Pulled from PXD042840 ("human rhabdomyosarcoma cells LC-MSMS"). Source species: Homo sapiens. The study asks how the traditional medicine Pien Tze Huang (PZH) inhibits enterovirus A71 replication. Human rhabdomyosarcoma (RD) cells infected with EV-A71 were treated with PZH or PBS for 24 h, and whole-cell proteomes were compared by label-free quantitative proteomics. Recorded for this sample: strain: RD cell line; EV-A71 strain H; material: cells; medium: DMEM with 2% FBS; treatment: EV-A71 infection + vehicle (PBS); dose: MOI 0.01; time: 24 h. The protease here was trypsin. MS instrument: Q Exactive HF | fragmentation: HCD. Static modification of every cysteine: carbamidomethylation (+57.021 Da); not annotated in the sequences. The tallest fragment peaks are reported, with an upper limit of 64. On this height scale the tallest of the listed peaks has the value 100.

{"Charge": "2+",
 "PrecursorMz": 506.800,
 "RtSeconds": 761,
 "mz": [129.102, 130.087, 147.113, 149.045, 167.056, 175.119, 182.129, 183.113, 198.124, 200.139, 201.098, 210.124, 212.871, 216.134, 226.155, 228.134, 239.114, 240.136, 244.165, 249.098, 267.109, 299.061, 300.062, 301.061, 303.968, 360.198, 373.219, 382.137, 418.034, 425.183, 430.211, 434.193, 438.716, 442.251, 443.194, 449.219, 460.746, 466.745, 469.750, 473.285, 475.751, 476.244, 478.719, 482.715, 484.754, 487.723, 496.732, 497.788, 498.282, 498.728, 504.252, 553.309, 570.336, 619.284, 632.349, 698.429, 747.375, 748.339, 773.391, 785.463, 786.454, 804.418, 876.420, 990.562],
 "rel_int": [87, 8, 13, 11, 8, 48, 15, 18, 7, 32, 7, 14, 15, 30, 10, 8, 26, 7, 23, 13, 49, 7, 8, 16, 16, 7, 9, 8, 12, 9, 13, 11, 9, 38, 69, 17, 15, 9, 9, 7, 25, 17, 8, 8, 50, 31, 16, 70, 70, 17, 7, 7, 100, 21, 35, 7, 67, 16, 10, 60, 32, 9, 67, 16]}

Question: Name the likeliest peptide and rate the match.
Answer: QVSKPLANR (prob. 99%)

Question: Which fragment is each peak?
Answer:
* 175.119 = y1
* 200.139 = a2
* 210.124 = b2-H2O
* 228.134 = b2
* 360.198 = y3
* 473.285 = y4
* 497.788 = precursor-H2O++
* 498.282 = precursor-NH3++
* 553.309 = y5-NH3
* 570.336 = y5
* 698.429 = y6
* 785.463 = y7

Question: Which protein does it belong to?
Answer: Optic atrophy 3 protein (OPA3, Q9H6K4), residues 18 to 26.

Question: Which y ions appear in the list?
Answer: y1, y3, y4, y5, y6 and y7.